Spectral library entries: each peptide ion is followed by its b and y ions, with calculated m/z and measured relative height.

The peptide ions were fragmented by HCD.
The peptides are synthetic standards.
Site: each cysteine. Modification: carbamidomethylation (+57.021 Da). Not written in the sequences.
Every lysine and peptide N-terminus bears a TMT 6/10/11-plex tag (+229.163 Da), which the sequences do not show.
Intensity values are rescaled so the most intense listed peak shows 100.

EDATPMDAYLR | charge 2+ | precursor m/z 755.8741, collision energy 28
* Masse 175.1190 Int. 20 = y1
* Masse 474.2397 Int. 40 = b2
* Masse 522.3035 Int. 100 = y4
* Masse 646.3245 Int. 40 = b4
* Masse 865.4236 Int. 20 = y7
* Masse 989.4447 Int. 60 = b7
* Masse 1037.5084 Int. 40 = y9

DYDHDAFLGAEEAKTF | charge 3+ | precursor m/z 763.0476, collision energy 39
* Masse 345.1971 Int. 5 = b1
* Masse 380.6768 Int. 19 = b4²⁺
* Masse 438.1903 Int. 100 = b5²⁺
* Masse 473.7088 Int. 35 = b6²⁺
* Masse 508.2605 Int. 2 = b2
* Masse 547.2430 Int. 4 = b7²⁺
* Masse 623.2874 Int. 27 = b3
* Masse 624.3918 Int. 3 = y3
* Masse 695.4290 Int. 4 = y4
* Masse 760.3463 Int. 1 = b4
* Masse 824.4716 Int. 2 = y5
* Masse 875.3733 Int. 3 = b5
* Masse 946.4104 Int. 1 = b6
* Masse 953.5141 Int. 2 = y6
* Masse 1024.5513 Int. 1 = y7
* Masse 1081.5728 Int. 3 = y8

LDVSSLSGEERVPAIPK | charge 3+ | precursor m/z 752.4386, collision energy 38
* Masse 343.2543 Int. 25 = b1
* Masse 376.2757 Int. 46 = y1
* Masse 458.2812 Int. 56 = b2
* Masse 473.3285 Int. 100 = y2
* Masse 505.3396 Int. 6 = y7²⁺
* Masse 557.3496 Int. 13 = b3
* Masse 569.8609 Int. 8 = y8²⁺
* Masse 586.4125 Int. 7 = y3
* Masse 634.3822 Int. 2 = y9²⁺
* Masse 644.3817 Int. 12 = b4
* Masse 701.8724 Int. 14 = b11²⁺
* Masse 706.4089 Int. 2 = y11²⁺
* Masse 731.4137 Int. 19 = b5
* Masse 751.4066 Int. 2 = b12²⁺
* Masse 754.5024 Int. 18 = y5
* Masse 799.9330 Int. 2 = b13²⁺
* Masse 806.4670 Int. 2 = y13²⁺
* Masse 835.4515 Int. 7 = b14²⁺
* Masse 844.4977 Int. 12 = b6
* Masse 849.9830 Int. 3 = y14²⁺
* Masse 853.5709 Int. 3 = y6
* Masse 891.9936 Int. 3 = b15²⁺
* Masse 899.5172 Int. 8 = y15²⁺
* Masse 931.5298 Int. 7 = b7
* Masse 957.0307 Int. 3 = y16²⁺
* Masse 988.5513 Int. 6 = b8
* Masse 1117.5939 Int. 10 = b9
* Masse 1246.6365 Int. 6 = b10
* Masse 1411.8107 Int. 2 = y11
* Masse 1598.8588 Int. 3 = b13
* Masse 1698.9587 Int. 3 = y14